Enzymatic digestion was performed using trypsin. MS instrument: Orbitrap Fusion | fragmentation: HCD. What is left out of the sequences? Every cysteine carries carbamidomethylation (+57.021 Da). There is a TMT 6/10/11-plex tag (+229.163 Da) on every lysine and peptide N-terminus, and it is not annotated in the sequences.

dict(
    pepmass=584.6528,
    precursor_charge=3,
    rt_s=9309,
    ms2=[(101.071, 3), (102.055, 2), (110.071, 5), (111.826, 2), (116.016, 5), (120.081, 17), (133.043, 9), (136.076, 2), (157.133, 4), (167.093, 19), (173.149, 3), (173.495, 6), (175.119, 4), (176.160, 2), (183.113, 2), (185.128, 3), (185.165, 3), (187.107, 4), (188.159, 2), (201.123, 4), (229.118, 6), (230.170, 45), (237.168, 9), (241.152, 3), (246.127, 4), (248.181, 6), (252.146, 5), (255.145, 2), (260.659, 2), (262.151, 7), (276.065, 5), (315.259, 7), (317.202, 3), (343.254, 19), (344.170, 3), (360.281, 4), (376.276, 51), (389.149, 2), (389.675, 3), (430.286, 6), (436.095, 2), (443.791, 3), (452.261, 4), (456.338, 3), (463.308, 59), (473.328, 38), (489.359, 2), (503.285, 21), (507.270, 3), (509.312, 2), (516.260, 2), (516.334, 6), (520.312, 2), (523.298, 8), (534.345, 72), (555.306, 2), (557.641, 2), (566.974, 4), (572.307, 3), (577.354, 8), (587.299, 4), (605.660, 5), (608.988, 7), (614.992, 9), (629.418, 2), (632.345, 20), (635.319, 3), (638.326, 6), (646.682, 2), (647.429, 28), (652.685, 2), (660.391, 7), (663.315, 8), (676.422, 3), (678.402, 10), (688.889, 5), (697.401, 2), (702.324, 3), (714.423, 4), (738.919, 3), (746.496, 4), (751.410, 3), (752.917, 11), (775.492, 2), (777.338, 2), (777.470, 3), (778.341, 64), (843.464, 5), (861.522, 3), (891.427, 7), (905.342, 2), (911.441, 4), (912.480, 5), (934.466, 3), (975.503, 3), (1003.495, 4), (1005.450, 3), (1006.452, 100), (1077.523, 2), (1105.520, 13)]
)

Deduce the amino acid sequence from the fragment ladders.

In neutral form, the 3+ precursor at m/z 584.6528 has a mass of 1750.937 Da.

y series from the C-terminal end, starting value H2O + H+ (19.018):
y1 376.276: +357.258 = K(+229.16)
y2 463.308: +87.032 = S
y3 534.345: +71.037 = A
y4 647.429: +113.084 = L/I
y5 746.496: +99.067 = V
y6 861.522: +115.026 = D
End of the y ladder to MH+: 890.42 = residues not identified by this step

b fragments, read from the N-terminus, starting with one proton (1.007):
b1 343.254: +342.247 = L/I with the terminal +229.16
b2 503.285: +160.031 = C(+57.02)
b3 663.315: +160.030 = C(+57.02)
b4 778.341: +115.026 = D
b5 891.427: +113.086 = L/I
b6 1006.452: +115.025 = D
b7 1105.520: +99.068 = V

The peptide comes out as ICCDLDVLASK, calculated mass 1750.936 Da. The steps do not tell L from I, so the letters chosen there are not shown by the ladders.

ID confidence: near certain
Annotated peaks: 133.04 -> imm(C(cam)) | 157.13 -> int. LA-CO | 185.13 -> int. LA | 201.12 -> int. DL-CO | 229.12 -> int. DL | 230.17 -> cleaved tag | 276.07 -> int. CD | 315.26 -> a1 | 343.25 -> b1 | 376.28 -> y1 | 389.15 -> int. CDL | 436.10 -> int. CCD | 463.31 -> y2 | 503.29 -> b2 | 516.33 -> y3-H2O | 534.35 -> y3 | 629.42 -> y4-H2O | 635.32 -> a3 | 647.43 -> y4 | 663.32 -> b3 | 746.50 -> y5 | 778.34 -> b4 | 861.52 -> y6 | 891.43 -> b5 | 1006.45 -> b6 | 1077.52 -> a7 | 1105.52 -> b7
Looks chimeric with: SIFTVCLDAPM(+15.99)PR (3+, m/z 584.64): 175.12 -> y1 | 430.29 -> b2 | 516.26 -> y4 | 577.35 -> b3 | 587.30 -> y5 | 678.40 -> b4 | 702.32 -> y6 | 777.47 -> b5